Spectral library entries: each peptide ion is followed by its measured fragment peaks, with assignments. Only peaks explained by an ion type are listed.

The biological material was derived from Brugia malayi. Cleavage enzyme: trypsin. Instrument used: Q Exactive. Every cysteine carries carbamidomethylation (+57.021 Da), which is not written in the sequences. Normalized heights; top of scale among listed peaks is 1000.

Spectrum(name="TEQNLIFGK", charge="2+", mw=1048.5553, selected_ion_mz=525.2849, peaks={
    101.071: (410, "imm Q"),
    102.055: (180, "imm E"),
    120.081: (269, "imm F"),
    129.102: (443, "y1-H2O"),
    130.086: (217, "y1-NH3"),
    147.113: (279, "y1"),
    186.123: (113, "y2-H2O"),
    200.139: (168, "int. NL-CO"),
    203.102: (1000, "a2"),
    204.134: (726, "y2"),
    213.087: (65, "b2-H2O"),
    228.134: (120, "int. NL"),
    231.097: (551, "b2"),
    240.098: (103, "int. EQ-H2O"),
    243.108: (248, "int. QN"),
    258.108: (47, "int. EQ"),
    341.218: (68, "int. NLI"),
    351.202: (856, "y3"),
    356.192: (175, "int. QNL"),
    359.155: (68, "b3"),
    410.239: (71, "y7 2+"),
    464.286: (219, "y4"),
    473.197: (55, "b4"),
    516.280: (59, "parent-H2O 2+"),
    569.256: (42, "b5-NH3"),
    577.368: (81, "y5"),
    586.282: (63, "b5"),
    691.412: (218, "y6"),
    802.446: (207, "y7-NH3"),
    819.471: (553, "y7")
})
Confidence: 99%

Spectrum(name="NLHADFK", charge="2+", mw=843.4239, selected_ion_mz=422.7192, peaks={
    110.071: (1000, "imm H"),
    120.080: (407, "imm F"),
    129.102: (511, "y1-H2O"),
    130.086: (313, "y1-NH3"),
    147.112: (341, "y1"),
    181.108: (105, "int. HA-CO"),
    200.138: (456, "a2"),
    209.102: (174, "int. HA"),
    228.133: (73, "b2"),
    251.149: (87, "int. LH"),
    276.169: (80, "y2-H2O"),
    277.153: (24, "y2-NH3"),
    294.180: (639, "y2"),
    309.154: (157, "y5 2+"),
    324.128: (361, "int. HAD"),
    347.180: (74, "b3-H2O"),
    348.164: (25, "b3-NH3"),
    365.191: (101, "b3"),
    409.206: (58, "y3"),
    414.202: (58, "parent-NH3 2+"),
    436.226: (26, "b4"),
    437.211: (25, "int. LHAD"),
    471.195: (47, "int. HADF"),
    480.243: (129, "y4"),
    534.227: (49, "b5-NH3"),
    551.254: (227, "b5"),
    599.289: (33, "y5-H2O"),
    617.301: (304, "y5"),
    730.383: (30, "y6")
})
Confidence: 99%